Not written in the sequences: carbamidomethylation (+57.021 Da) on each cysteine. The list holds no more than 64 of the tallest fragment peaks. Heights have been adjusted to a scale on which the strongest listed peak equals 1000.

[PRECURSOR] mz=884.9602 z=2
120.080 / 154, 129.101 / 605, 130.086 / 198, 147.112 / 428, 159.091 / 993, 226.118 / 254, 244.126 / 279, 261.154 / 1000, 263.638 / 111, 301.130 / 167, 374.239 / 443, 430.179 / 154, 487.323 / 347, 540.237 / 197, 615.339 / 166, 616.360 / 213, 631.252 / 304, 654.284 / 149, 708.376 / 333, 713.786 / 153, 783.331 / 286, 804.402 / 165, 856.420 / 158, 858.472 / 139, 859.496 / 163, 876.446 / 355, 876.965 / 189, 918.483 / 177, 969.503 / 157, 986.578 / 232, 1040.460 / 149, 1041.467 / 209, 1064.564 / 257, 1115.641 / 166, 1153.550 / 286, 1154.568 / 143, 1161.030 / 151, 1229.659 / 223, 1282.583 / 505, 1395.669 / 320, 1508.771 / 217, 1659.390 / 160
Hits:
#1 (-17.03)-QELWNEKEIEILNK (prob. 99%)
Formula: C80H125N19O26
Calculated monoisotopic mass: 1767.9043 Da
Precursor mass error: +0.9 ppm
Share of listed intensity explained: 73%
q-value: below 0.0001
Protein's organism: Caenorhabditis elegans
Precursor neutral mass: 1767.906 Da
Peaks accounted for:
261.154 y2
159.091 immonium W
129.101 y1-H2O
1282.583 b10
374.239 y3
147.112 y1
876.446 precursor-NH3²⁺
487.323 y4
708.376 y11²⁺
1395.669 b11
783.331 b6
1153.550 b9
244.126 y2-NH3
986.578 y8
1229.659 y10
1508.771 b12
616.360 y5
130.086 y1-NH3
540.237 b4
301.130 internal-WN
1115.641 y9
615.339 y10²⁺
654.284 b5
1040.460 b8
858.472 y7

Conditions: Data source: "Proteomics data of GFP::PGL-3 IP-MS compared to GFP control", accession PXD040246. Origin (species): Caenorhabditis elegans. Experimental condition: material: embryos; treatment: heat stress (26 °C); extract: GFP-Trap immunoprecipitation. Proteolytic enzyme: trypsin. Spectra were acquired by HCD fragmentation; the instrument was Orbitrap Exploris 480.